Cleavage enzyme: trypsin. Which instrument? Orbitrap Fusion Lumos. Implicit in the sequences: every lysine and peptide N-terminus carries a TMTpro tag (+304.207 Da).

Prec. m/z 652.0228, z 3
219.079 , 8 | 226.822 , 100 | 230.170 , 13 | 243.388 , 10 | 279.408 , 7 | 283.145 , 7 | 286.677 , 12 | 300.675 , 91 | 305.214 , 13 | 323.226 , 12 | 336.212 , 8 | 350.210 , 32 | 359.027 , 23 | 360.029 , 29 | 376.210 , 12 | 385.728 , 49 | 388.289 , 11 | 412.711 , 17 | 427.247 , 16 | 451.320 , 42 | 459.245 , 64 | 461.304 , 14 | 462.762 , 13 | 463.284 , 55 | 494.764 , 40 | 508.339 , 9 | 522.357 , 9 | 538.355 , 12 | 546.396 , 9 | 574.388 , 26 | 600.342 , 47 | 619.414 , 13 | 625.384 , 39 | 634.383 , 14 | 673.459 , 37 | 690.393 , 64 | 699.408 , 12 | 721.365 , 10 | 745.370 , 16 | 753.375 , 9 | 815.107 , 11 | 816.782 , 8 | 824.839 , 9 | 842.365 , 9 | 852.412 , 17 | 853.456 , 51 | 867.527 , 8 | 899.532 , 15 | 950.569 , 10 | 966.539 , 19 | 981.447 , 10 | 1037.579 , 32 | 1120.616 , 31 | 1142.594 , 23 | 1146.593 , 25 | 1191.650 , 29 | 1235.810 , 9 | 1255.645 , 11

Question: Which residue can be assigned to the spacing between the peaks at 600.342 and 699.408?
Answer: gap=99.066; residue=valine (V); residue mass=99.068

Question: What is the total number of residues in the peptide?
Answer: The peptide has 15 residues.

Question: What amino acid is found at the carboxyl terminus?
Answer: It is arginine (R).

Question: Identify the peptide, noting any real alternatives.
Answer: SAHVAM[+15.9949]ALYPLSAFR - high

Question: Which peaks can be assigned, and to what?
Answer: 219.08: int AM[+15.9949], 300.68: b3++, 305.21: whole tag, 350.21: b4++, 385.73: b5++, 459.25: b6++, 463.28: b2+, 494.76: b7++, 600.34: b3+, 690.39: y6+, 699.41: b4+, 853.46: y7+, 966.54: y8+, 1037.58: y9+, 1120.62: y10-CH4SO+, 1191.65: y11-CH4SO+, 1255.65: y11+